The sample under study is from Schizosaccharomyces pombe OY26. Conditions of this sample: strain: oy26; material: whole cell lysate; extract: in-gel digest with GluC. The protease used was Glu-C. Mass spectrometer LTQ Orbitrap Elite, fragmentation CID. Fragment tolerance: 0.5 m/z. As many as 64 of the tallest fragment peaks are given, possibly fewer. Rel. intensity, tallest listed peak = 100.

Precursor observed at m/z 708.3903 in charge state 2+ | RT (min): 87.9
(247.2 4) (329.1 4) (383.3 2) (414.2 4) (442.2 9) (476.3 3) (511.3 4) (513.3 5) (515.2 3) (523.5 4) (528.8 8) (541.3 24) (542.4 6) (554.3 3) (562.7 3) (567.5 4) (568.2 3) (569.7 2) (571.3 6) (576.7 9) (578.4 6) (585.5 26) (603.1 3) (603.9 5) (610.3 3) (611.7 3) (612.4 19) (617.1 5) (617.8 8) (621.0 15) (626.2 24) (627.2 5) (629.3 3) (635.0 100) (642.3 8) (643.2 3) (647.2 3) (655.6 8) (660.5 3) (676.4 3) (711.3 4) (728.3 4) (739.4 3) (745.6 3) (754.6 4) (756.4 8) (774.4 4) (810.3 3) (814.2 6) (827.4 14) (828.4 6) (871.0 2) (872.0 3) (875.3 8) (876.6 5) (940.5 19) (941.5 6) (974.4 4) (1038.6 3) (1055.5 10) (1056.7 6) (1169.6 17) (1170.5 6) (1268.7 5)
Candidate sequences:
- KLSLVTNALDNVE | confident
Precursor error: -0.5 ppm | Intensity explained: 59% | Bonds covered: 9 of 12 | Protein match: Ubiquitin-activating enzyme E1 1 (ptr3, O94609) | Location: 528-540 | Residues the ladder does not order: K1-S3, N7-A8
Interpreted peaks:
m/z 247.2: y2
m/z 329.1: b3
m/z 442.2: b4
m/z 513.3: a5
m/z 541.3: b5
m/z 542.4: b5 M+1
m/z 571.3: y5-H2O
m/z 585.5: b11++
m/z 635.0: b12++
m/z 642.3: b6
m/z 739.4: b7-NH3
m/z 774.4: y7
m/z 810.3: b8-NH3
m/z 827.4: b8
m/z 828.4: b8 M+1
m/z 875.3: y8
m/z 940.5: b9
m/z 941.5: b9 M+1
m/z 974.4: y9
m/z 1038.6: b10-NH3
m/z 1055.5: b10
m/z 1056.7: b10 M+1
m/z 1169.6: b11
m/z 1170.5: b11 M+1
m/z 1268.7: b12